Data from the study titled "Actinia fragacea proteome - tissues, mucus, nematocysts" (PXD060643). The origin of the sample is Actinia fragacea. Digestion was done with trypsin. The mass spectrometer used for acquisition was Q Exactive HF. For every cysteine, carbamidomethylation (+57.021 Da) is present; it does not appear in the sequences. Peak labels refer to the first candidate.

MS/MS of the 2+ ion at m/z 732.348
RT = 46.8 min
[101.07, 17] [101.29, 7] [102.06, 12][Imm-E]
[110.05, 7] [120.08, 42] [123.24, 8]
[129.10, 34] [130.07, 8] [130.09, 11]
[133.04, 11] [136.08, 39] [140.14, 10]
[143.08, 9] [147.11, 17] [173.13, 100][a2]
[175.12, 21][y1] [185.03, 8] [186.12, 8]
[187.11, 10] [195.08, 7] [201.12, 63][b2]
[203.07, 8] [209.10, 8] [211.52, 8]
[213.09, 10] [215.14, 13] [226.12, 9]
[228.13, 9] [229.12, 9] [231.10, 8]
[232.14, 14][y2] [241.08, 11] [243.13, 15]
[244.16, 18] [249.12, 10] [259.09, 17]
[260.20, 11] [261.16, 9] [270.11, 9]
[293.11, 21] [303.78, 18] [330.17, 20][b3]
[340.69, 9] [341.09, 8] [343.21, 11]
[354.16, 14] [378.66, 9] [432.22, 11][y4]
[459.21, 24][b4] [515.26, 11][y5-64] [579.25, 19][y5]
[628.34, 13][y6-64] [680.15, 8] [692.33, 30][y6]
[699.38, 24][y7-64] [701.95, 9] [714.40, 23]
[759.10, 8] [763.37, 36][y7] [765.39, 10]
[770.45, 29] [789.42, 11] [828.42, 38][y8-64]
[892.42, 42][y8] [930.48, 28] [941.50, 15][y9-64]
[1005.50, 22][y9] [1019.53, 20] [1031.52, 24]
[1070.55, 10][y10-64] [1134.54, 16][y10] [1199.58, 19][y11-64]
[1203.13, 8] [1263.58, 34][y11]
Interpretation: TVEEIEALM[Oxidation]AEGR, probable, 90%
Formula: C60H102N16O24S; Protein: Xaa-Pro dipeptidase (LOC116293104, A0A6P8HKP6); Protein positions: 470-482; Precursor neutral mass: 1462.681 Da; Order not fixed by the main ion series: T1-V2, A10-E11